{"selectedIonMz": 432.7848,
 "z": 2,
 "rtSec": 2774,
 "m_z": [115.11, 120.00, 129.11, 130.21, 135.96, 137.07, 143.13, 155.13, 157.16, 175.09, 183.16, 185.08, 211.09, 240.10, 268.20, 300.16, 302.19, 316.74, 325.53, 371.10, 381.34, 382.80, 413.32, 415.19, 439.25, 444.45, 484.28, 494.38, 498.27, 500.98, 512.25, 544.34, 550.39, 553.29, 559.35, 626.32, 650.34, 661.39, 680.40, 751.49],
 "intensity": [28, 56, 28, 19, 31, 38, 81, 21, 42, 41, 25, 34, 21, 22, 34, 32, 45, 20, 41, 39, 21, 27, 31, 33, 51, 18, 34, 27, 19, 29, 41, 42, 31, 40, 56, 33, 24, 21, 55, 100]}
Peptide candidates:
1) IAADILIK[Label:13C(6)15N(2)]	0.99
Modifications: a heavy SILAC label on K8
Formula: C34[13C]6H73N7[15N]2O11
Cleavages seen: 6 of 7
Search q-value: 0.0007
Protein match: HEAT repeat-containing protein 1 (HEATR1, Q9H583)
Residues: 578-585
Organism: Homo sapiens
Order not shown by the fragments: A3-D4
Assignments: [(137.07, "y(1)-18"), (155.13, "y(1)"), (157.16, "a(2)"), (185.08, "b(2)"), (268.20, "y(2)"), (371.10, "b(4)"), (381.34, "y(3)"), (484.28, "b(5)"), (494.38, "y(4)"), (680.40, "y(6)"), (751.49, "y(7)")]

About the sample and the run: Source species: Homo sapiens. Recorded for this sample: strain: HEK293 Flp-In T-REx; material: whole cell lysate; medium: SILAC DMEM high glucose with 10% dialyzed FBS; time: 72 h after siRNA transfection; silac mix: TRABD siRNA versus non-targeting siRNA. The proteins had been digested by trypsin. Acquisition details: instrument Orbitrap Ascend, fragmentation HCD. Low-resolution MS/MS; allow 0.5 m/z on fragment masses.